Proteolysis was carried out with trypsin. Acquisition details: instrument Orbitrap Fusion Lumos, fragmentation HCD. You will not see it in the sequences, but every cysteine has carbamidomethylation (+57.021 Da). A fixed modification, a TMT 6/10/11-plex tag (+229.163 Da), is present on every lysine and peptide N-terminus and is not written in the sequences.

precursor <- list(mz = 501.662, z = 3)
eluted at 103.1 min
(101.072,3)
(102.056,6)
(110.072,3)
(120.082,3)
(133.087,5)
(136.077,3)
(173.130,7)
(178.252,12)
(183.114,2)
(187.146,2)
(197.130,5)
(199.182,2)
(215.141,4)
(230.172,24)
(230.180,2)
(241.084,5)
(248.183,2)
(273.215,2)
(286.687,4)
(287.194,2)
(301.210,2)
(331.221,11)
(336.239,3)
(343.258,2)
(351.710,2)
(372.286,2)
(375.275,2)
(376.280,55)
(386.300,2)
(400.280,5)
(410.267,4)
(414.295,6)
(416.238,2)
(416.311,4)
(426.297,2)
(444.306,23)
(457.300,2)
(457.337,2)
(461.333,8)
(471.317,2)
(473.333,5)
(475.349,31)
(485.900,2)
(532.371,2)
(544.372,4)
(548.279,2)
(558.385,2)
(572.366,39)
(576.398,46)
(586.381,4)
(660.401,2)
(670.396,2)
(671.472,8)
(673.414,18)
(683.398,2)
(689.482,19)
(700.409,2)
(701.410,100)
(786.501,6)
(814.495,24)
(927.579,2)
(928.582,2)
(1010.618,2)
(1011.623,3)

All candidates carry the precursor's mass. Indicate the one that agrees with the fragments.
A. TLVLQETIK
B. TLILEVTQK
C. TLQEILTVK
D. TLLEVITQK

Candidate C. Matches among the b and y ions: 3 for A, 3 for B, 10 for C and 3 for D.

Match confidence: 0.99
Peaks accounted for: 101.072 (Q immonium), 102.056 (E immonium), 187.146 (internal LT-CO), 197.130 (internal LT-H2O), 215.141 (internal LT), 230.172 (cleaved tag), 331.221 (b1), 336.239 (y4-H2O++), 376.280 (y1), 416.311 (a2), 426.297 (b2-H2O), 444.306 (b2), 457.300 (y6-H2O++), 457.337 (y2-H2O), 475.349 (y2), 544.372 (a3), 558.385 (y3-H2O), 572.366 (b3), 576.398 (y3), 671.472 (y4-H2O), 673.414 (a4), 683.398 (b4-H2O), 689.482 (y4), 701.410 (b4), 786.501 (a5), 814.495 (b5), 927.579 (b6), 1010.618 (b7-H2O)